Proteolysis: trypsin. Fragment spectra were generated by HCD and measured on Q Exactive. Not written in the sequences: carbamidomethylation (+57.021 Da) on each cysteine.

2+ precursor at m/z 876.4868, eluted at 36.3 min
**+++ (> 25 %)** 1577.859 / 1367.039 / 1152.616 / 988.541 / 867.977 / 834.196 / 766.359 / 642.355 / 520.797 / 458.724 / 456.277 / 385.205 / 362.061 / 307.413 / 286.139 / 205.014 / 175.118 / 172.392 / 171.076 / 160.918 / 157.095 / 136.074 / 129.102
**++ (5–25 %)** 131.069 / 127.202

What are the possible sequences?
VGEVVVEELRPIQER (very strong)

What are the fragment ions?
129.102 [a2]; 157.095 [b2]; 175.118 [y1]; 286.139 [b3]; 385.205 [b4]; 456.277 [y7^2]; 520.797 [y8^2]; 642.355 [y5]; 867.977 [prec-NH3^2]; 1152.616 [y9-NH3]; 1577.859 [b14]

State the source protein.
Tryptophan--tRNA ligase (trpS, B0MA28, Anaerostipes caccae), residues 291 to 305.